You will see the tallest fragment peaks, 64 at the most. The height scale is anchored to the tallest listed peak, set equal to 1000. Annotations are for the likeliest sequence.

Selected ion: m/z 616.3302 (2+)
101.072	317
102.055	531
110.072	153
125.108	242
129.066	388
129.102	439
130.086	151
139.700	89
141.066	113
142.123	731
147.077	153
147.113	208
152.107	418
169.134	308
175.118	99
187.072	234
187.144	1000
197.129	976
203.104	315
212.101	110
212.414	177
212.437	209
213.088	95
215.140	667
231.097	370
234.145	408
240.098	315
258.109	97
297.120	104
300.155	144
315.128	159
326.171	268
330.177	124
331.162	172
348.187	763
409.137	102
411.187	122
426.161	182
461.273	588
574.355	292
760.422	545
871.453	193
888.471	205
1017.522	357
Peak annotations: 147.113 (y1 +K) | 234.145 (y2 +S) | 348.187 (y3 +N) | 461.273 (y4 +I) | 574.355 (y5 +I) | 760.422 (y7 +GE) | 1017.522 (y9 +EQ) | 215.140 (b2 +LT) | 129.102 (y1-18) | 130.086 (y1-17) | 330.177 (y3-18) | 331.162 (y3-17) | 871.453 (y8-17) | 197.129 (b2-18) | 326.171 (b3-18) | 187.144 (a2) | 187.072 (int GE) | 203.104 (int TE-28) | 213.088 (int TE-18) | 231.097 (int TE) | 240.098 (int EQ-18) | 258.109 (int EQ) | 297.120 (int EQG-18) | 300.155 (int GEI) | 315.128 (int EQG) | 101.072 (immonium Q) | 102.055 (immonium E)
Rank 1: LTEQGEIINSK
Est. probability: 0.99
Modifications: none
Theoretical neutral mass: 1230.6456 Da
Precursor error: +0.2 ppm
Intensity explained: 72%
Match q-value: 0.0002
Protein's organism: Cupriavidus necator
Observed mass: 1230.646 Da
Residues the ladder does not order: L1-T2, E3-Q4, G5-E6

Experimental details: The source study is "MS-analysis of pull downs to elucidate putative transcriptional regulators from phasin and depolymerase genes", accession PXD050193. Origin (species): Cupriavidus necator H16. The sample: strain: Re2058/pCB113 (derived from H16); material: promoter pull-down eluate from crude protein extract; medium: mineral salts medium with canola oil and urea; treatment: promoter DNA pull-down. Cleavage enzyme: trypsin. Acquisition instrument: Q Exactive HF. The software merged each recognised isotope cluster into one peak at charge 1.